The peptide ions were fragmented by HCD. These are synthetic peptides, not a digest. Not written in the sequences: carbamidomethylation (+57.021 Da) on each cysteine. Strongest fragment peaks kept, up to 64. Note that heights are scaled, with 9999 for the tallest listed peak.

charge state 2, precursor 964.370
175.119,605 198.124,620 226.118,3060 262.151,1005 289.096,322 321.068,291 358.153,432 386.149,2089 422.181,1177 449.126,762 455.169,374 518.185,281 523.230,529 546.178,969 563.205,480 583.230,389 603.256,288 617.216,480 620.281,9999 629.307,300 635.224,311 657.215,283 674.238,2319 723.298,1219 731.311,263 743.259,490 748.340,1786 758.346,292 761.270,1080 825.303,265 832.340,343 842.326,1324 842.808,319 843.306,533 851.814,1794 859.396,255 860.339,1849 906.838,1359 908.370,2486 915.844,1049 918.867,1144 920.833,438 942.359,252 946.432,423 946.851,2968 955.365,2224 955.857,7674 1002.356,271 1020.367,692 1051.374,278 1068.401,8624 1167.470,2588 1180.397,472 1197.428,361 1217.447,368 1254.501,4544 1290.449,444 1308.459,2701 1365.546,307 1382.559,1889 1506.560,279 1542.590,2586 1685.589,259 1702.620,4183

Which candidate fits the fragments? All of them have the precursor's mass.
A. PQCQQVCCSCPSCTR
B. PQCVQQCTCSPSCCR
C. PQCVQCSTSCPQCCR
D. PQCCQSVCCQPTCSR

Select D (PQCCQSVCCQPTCSR).

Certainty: 99%
Fragment matches: 175.119 (y1), 198.124 (a2), 226.118 (b2), 262.151 (y2), 289.096 (int(QC)), 321.068 (int(CC)), 358.153 (a3), 386.149 (b3), 422.181 (y3), 449.126 (int(QCC)), 518.185 (a4), 523.230 (y4), 546.178 (b4), 603.256 (y5-NH3), 620.281 (y5), 657.215 (b5-NH3), 674.238 (b5), 731.311 (y6-NH3), 743.259 (b6-H2O), 748.340 (y6), 761.270 (b6), 832.340 (a7), 842.326 (b7-H2O), 842.808 (y13-H2O(2+)), 843.306 (b7-NH3), 851.814 (y13(2+)), 860.339 (b7), 906.838 (y14-H2O(2+)), 908.370 (y7), 915.844 (y14(2+)), 955.365 (precursor-H2O(2+)), 955.857 (precursor-NH3(2+)), 1002.356 (b8-H2O), 1020.367 (b8), 1051.374 (y8-NH3), 1068.401 (y8), 1167.470 (y9), 1180.397 (b9), 1254.501 (y10), 1290.449 (b10-H2O), 1308.459 (b10), 1382.559 (y11), 1506.560 (b12), 1542.590 (y12), 1685.589 (y13-NH3), 1702.620 (y13)